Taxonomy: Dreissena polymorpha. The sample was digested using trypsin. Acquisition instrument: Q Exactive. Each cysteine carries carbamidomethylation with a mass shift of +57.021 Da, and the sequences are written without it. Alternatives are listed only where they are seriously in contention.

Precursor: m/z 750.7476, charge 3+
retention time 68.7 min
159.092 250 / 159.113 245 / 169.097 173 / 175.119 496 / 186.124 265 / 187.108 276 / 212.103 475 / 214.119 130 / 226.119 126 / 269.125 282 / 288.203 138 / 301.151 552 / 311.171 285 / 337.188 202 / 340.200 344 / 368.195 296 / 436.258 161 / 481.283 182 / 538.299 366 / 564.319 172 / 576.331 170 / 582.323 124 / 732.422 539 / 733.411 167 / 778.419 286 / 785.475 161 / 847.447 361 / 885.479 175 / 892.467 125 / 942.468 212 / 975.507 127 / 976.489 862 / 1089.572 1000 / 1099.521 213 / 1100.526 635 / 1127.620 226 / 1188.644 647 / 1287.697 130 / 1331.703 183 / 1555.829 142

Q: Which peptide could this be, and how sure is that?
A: IGPNVTIGPNVVIEDGVCIKR
Posterior probability: 99%

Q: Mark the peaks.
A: y1 at 175.119; int. NV-CO at 186.124; int. PN at 212.103; int. NV at 214.119; int. GPN at 269.125; int. PNV at 311.171; int. GPNV at 368.195; b5 at 481.283; b6-H2O at 564.319; y4 at 576.331; b6 at 582.323; y6 at 732.422; y14++ at 778.419; y7 at 847.447; y16++ at 885.479; y8 at 976.489; y9 at 1089.572; y10 at 1188.644; y11 at 1287.697; y14 at 1555.829

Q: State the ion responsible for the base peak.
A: That peak, m/z 1089.572, is y9: the last 9 residues (IEDGVCIKR), charge 1+.